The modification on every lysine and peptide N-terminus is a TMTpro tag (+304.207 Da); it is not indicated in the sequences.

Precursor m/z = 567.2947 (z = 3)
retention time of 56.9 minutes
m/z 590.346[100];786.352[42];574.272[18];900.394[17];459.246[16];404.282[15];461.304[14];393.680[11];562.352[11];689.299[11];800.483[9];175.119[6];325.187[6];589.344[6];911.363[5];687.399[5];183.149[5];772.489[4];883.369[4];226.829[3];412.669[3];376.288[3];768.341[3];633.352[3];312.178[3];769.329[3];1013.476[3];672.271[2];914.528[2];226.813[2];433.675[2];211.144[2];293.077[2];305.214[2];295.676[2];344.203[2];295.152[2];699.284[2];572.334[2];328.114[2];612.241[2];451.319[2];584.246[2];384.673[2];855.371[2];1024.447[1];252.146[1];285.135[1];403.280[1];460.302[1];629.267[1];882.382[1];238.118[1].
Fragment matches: {"590.346": "b3", "786.352": "y6", "574.272": "y4", "900.394": "y7", "459.246": "y3", "404.282": "b1", "461.304": "b2", "393.680": "y6^2+", "562.352": "a3", "689.299": "y5", "800.483": "b5", "175.119": "y1", "325.187": "int PLN", "687.399": "b4", "183.149": "int PL-CO", "772.489": "a5", "883.369": "y7-NH3", "376.288": "a1", "768.341": "y6-H2O", "312.178": "y2", "769.329": "y6-NH3", "1013.476": "y8", "672.271": "y5-NH3", "914.528": "b6", "211.144": "int PL", "305.214": "intact tag", "295.152": "y2-NH3", "572.334": "b3-H2O", "328.114": "int PDD", "612.241": "int PDDFH", "384.673": "y6-H2O^2+", "285.135": "int FH", "882.382": "y7-H2O"}
Putative IDs:
1. VGEPLNPDDFHR (confident)
Formula: C69[13C]7H115N19[15N]2O23
Theoretical neutral mass: 1698.8650 Da
Explained intensity: 88%
Bond coverage: 11 of 11
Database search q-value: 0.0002
Source protein: N-acetyltransferase domain-containing protein (Bd2465, Q6MKD4)
Location: 40-51
Observed mass: 1698.862 Da
Residues whose order the peaks leave open: none

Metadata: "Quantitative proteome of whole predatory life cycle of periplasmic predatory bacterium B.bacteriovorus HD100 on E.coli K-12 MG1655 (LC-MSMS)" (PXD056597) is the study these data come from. Organism of origin: Bdellovibrio bacteriovorus HD100. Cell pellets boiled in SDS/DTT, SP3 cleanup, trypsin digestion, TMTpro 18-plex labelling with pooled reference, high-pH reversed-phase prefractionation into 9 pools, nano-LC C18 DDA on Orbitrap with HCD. Sample conditions: strain: HD100 and K-12 MG1655; material: cell pellet; genotype: wild type; medium: Ca/HEPES buffer. Digestion: trypsin. Acquisition was done on Orbitrap Fusion Lumos.